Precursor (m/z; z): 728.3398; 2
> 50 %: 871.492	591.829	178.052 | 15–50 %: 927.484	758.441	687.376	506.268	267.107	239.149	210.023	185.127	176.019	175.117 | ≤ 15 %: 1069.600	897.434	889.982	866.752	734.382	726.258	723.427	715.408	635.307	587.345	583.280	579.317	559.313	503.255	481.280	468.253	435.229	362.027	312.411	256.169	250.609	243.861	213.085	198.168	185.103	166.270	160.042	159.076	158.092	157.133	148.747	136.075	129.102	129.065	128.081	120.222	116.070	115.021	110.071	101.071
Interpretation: SAAGSGQYVEAPYR
ID confidence: 0.90
Could also be: none found
PTMs: none
Formula: C63H94N18O22
Share of listed intensity explained: 14%
Organism: Streptomyces coelicolor
Stretches of unproven order: S1-A2, A3-Q7, P12-Y13
Peaks accounted for: 101.071 = immonium Q; 136.075 = immonium Y; 158.092 = y1-NH3; 159.076 = b2; 175.117 = y1; 435.229 = y3; 506.268 = y4; 635.307 = y5; 734.382 = y6; 897.434 = y7

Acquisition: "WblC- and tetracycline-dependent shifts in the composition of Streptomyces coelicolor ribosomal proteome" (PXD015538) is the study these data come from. The sample material stems from Streptomyces coelicolor A3(2). Sample details: strain: A3(2); material: 70S ribosome fraction; genotype: wild type; treatment: untreated. The proteins were cleaved with trypsin. The spectra come from Q Exactive, and fragmentation was by HCD.